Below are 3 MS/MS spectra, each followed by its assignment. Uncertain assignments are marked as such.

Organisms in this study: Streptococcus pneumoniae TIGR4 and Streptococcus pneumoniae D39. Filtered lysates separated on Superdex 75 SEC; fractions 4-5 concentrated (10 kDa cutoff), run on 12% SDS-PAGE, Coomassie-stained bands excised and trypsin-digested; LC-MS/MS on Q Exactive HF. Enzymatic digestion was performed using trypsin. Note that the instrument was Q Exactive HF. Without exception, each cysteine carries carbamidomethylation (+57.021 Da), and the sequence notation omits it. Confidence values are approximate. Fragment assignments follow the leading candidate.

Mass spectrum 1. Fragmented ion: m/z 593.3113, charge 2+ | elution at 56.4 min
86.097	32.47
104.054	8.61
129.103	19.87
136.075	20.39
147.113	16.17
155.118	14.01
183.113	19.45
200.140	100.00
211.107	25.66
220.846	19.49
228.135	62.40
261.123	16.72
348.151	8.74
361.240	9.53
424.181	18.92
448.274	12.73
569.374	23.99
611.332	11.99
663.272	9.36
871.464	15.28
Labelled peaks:
  86.097 L/I immonium
  129.103 y1-H2O
  136.075 Y immonium
  147.113 y1
  200.140 a2
  211.107 b2-NH3
  228.135 b2
  261.123 PY internal
  361.240 y3
  448.274 y4
  611.332 y5
  871.464 y7
Hits:
- NLSPYYSTIK, 99%
Molecular formula: C55H84N12O17
Precursor error: +0.3 ppm
Protein's organism: Streptococcus pneumoniae
Residues whose order the peaks leave open: N1-L2, P4-Y5, T8-I9

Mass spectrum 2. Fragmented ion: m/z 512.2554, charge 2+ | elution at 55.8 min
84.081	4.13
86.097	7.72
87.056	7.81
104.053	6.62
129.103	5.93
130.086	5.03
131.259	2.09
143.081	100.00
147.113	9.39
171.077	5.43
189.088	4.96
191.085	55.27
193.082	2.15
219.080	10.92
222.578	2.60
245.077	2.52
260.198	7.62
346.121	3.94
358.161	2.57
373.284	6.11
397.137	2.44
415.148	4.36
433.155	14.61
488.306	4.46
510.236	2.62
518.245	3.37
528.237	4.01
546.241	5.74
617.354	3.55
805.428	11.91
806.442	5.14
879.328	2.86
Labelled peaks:
  84.081 K-NH3 immonium
  86.097 L/I immonium
  104.053 M immonium
  129.103 y1-H2O
  130.086 y1-NH3
  147.113 y1
  171.077 ST-H2O internal
  189.088 ST internal
  191.085 a2
  219.080 b2
  245.077 ED internal
  260.198 y2
  358.161 EDL internal
  373.284 y3
  433.155 STED internal
  488.306 y4
  617.354 y5
  805.428 y7
Hits:
- SMSTEDLLK, 80%
- SMSTEDIIK, 15%

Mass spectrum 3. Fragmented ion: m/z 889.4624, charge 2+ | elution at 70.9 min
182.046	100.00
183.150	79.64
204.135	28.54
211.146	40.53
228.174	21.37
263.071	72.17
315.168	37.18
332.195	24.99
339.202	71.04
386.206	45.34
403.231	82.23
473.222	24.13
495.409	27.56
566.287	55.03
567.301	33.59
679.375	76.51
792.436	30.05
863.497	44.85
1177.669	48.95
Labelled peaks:
  183.150 PL-CO internal
  204.135 y2
  211.146 PL internal
  263.071 b2
  315.168 y3-NH3
  332.195 y3
  339.202 PLQ internal
  386.206 y4-NH3
  403.231 y4
  566.287 y5
  679.375 y6
  863.497 y8
  1177.669 y11
Hits:
- DM(ox)PLQSNIAILYAQGK, 99%
Molecular formula: C78H128N20O25S
Precursor error: +1.3 ppm
Protein's organism: Streptococcus pneumoniae
Residues whose order the peaks leave open: D1-M2, P3-Q5, S6-I8, A9-I10, G15-K16